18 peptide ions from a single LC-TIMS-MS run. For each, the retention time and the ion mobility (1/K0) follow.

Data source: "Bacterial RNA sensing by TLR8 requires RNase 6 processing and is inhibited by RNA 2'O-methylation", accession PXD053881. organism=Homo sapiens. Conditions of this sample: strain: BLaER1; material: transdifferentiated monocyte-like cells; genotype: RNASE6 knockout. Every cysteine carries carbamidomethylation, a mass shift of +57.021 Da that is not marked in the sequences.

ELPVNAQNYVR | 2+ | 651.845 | 44.6 min | 0.944
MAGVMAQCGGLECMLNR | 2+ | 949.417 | 70.2 min | 1.113
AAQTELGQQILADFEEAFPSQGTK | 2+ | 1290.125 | 92.5 min | 1.326
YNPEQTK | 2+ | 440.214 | 4.8 min | 0.783
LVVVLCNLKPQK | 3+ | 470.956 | 49.4 min | 0.798
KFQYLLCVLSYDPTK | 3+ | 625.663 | 81.0 min | 0.867
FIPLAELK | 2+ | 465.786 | 61.6 min | 0.832
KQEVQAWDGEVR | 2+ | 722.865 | 22.7 min | 0.961
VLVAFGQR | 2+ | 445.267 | 37.8 min | 0.793
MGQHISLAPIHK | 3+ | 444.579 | 23.7 min | 0.760
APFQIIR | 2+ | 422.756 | 43.8 min | 0.791
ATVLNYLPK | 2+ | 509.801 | 58.7 min | 0.853
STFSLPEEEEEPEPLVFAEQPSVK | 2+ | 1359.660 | 82.9 min | 1.337
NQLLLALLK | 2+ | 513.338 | 80.5 min | 0.871
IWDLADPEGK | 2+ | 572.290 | 57.7 min | 0.888
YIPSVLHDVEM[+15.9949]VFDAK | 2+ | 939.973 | 85.5 min | 1.242
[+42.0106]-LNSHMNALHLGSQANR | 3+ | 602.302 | 36.5 min | 0.863
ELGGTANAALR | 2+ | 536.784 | 21.2 min | 0.857